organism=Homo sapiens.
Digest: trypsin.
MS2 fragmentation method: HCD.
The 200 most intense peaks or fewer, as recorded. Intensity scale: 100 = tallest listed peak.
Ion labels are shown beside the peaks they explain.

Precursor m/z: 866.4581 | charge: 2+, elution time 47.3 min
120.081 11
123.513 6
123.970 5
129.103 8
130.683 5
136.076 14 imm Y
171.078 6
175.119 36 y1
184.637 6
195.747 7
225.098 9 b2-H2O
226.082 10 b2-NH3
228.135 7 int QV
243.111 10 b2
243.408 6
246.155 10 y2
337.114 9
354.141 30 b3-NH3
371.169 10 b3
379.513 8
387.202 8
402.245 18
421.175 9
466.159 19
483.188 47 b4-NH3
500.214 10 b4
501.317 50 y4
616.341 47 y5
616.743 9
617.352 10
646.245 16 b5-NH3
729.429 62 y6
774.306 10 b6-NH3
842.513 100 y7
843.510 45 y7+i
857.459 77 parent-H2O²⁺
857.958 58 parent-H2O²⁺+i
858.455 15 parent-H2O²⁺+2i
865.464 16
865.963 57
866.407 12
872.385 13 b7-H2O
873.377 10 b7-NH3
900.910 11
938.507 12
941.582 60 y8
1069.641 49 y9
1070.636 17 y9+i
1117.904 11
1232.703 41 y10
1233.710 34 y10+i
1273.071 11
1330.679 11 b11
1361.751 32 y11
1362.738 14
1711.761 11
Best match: QNQEYQVLLDVRAR
Reliability: 0.99
Molecular formula: C74H122N24O24; Calculated mass: 1730.9064 Da; Precursor error: -2.7 ppm